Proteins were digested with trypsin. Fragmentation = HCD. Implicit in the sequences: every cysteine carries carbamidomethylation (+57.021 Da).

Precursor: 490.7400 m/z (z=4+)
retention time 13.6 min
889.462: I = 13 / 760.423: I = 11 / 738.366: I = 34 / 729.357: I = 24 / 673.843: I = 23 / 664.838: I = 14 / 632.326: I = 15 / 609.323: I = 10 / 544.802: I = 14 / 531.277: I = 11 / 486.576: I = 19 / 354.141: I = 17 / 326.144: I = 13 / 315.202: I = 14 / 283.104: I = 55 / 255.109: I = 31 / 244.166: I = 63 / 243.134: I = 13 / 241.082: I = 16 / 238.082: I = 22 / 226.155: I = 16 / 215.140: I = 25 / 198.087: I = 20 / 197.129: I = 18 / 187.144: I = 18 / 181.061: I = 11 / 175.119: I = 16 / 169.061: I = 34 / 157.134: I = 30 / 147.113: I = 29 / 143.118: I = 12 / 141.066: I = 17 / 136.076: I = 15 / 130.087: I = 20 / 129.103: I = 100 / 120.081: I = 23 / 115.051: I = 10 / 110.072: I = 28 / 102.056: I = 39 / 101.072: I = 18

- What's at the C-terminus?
  Lysine, i.e. K.

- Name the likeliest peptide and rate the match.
  EGGGAIEEEAKEKTSEAPK
Confidence in the match: strong, 90%

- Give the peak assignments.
  y1-H2O	129.103
y2	244.166
b4-H2O	283.104
a1	102.056
b2-H2O	169.061
y13²⁺	738.366
y1	147.113
int IE-CO	215.140
y13-H2O²⁺	729.357
y12²⁺	673.843
y1-NH3	130.087
b5-H2O	354.141
y2-H2O	226.155
y6	632.326
y12-H2O²⁺	664.838
y10²⁺	544.802
y3	315.202
y8	889.462
int IE	243.134
y5	531.277
y7	760.423
y11²⁺	609.323
int GG	115.051

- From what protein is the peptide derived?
  SWI/SNF complex subunit SMARCC2 (SMARCC2, Q8TAQ2), residues 777 to 795.

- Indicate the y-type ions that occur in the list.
  y1, y2, y3, y5, y6, y7, y8, y10, y11, y12 and y13.

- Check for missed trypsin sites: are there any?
  Missed sites: 2, after K11 and K13.

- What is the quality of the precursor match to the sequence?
  The expected m/z is 490.7431, making the error -6.3 ppm.